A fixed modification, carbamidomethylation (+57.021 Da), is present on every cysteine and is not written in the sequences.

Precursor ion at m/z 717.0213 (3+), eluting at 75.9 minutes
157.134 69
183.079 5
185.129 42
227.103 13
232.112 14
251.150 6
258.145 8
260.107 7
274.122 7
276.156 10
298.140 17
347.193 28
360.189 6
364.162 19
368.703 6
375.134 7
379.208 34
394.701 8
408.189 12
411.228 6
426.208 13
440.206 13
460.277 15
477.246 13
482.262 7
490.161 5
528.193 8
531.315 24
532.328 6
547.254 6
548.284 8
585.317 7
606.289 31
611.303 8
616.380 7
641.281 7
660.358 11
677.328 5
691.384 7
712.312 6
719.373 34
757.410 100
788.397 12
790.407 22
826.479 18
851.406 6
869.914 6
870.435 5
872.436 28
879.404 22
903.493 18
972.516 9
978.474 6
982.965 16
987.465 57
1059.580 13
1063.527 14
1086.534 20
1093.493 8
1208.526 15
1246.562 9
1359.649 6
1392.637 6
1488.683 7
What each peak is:
157.134,a2
185.129,b2
227.103,internal PE
232.112,internal CV-CO
251.150,internal HL
258.145,y2-H2O
260.107,internal CV
274.122,internal LC
276.156,y2
298.140,internal APE
347.193,y3
364.162,internal PEH
375.134,internal CVD
379.208,y7++
411.228,b4
460.277,y4
477.246,internal PEHL
482.262,internal PEALA
490.161,internal CVDD
531.315,y5
548.284,b5
606.289,internal PEHLE
611.303,internal PEALAE
660.358,y6
719.373,internal PEHLEL
757.410,y7
790.407,b7
869.914,y15++
872.436,y8
903.493,b8
982.965,y17++
987.465,y9
1063.527,b9
1086.534,y10
1246.562,y11
1359.649,y12
1392.637,b12
1488.683,y13
Candidate: LAPEHLELCVDDPEALAEK (confidence 99%)
Chemical formula: C93H149N23O33S
Calculated mass: 2148.0409 Da
Cleavages seen: 15 of 18
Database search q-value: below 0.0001
Protein: Histidinol dehydrogenase (hisD, A1B3F7)
Species: Paracoccus denitrificans
Neutral mass: 2148.042 Da

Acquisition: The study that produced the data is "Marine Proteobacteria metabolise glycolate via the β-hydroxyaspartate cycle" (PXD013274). Organism: Paracoccus denitrificans PD1222. Sample conditions: strain: PD1222; material: cells; time: mid-exponential phase; extract: SDS lysate, tryptic peptides (SP3). Proteins were cut into peptides with trypsin. Tandem mass spectra were obtained on Q Exactive.